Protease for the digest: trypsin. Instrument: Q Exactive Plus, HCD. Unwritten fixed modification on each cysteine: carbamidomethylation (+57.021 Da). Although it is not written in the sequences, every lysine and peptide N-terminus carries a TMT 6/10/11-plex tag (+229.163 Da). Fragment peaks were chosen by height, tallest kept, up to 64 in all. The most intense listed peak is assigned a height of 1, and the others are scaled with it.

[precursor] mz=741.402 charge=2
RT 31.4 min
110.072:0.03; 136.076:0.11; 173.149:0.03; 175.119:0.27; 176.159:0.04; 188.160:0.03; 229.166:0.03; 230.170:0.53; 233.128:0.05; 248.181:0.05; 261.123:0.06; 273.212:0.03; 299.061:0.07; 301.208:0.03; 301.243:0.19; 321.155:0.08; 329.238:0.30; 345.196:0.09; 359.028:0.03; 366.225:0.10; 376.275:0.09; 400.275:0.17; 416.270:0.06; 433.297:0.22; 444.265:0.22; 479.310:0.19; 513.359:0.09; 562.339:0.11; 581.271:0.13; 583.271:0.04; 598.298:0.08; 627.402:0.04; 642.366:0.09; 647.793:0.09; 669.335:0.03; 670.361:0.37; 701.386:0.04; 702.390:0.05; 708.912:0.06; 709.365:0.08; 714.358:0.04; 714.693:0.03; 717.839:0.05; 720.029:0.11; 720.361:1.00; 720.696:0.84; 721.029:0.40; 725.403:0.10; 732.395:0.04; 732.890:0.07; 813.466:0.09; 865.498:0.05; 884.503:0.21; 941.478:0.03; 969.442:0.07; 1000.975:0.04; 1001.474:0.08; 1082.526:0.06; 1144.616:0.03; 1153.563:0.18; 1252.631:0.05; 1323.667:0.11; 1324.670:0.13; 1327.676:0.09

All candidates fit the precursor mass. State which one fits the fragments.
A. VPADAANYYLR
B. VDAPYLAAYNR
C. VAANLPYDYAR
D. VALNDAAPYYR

Answer: D

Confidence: confident, 99%
Peak annotations:
y1: 175.12
y4: 598.30
y5: 669.34
y8: 969.44
y9: 1082.53
y10: 1153.56
b1: 329.24
b2: 400.28
b3: 513.36
b4: 627.40
b6: 813.47
b7: 884.50
b9: 1144.62
y2-NH3: 321.16
y4-NH3: 581.27
b5-NH3: 725.40
a1: 301.24
p-H2O++: 732.40
p-NH3++: 732.89
Imm-Y: 136.08
cleaved tag: 230.17